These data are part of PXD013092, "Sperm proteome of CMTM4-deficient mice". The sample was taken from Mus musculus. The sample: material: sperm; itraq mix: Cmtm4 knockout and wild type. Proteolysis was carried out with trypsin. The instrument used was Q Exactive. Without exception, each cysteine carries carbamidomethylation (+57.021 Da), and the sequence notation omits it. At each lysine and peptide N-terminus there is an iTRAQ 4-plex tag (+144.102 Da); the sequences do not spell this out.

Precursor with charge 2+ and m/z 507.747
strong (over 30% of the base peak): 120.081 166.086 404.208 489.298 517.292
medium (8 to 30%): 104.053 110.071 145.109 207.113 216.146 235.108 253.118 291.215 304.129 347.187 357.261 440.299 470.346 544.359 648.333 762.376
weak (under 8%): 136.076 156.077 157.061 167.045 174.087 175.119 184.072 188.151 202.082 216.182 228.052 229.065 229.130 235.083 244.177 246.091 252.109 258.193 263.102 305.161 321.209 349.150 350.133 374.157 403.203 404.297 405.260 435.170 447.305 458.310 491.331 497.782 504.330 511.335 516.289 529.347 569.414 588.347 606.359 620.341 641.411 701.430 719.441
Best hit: AMGIMNSF [high]
Modifications: only the fixed ones | Formula: C41[13C]3H71N10[15N]O12S2 | Theoretical neutral mass: 1013.4796 Da | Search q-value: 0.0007 | Precursor neutral mass: 1013.479 Da | Specificity: one end was not made by the enzyme
Peak labels:
* 104.05 = imm M
* 120.08 = imm F
* 145.11 = tag ion
* 166.09 = y1
* 174.09 = internal NS-CO
* 184.07 = internal NS-H2O
* 188.15 = a1
* 202.08 = internal NS
* 216.15 = b1
* 235.11 = y2-H2O
* 246.09 = internal MN
* 253.12 = y2
* 347.19 = b2
* 349.15 = y3-H2O
* 350.13 = y3-NH3
* 404.21 = b3
* 489.30 = a4
* 517.29 = b4
* 620.34 = a5
* 648.33 = b5
* 762.38 = b6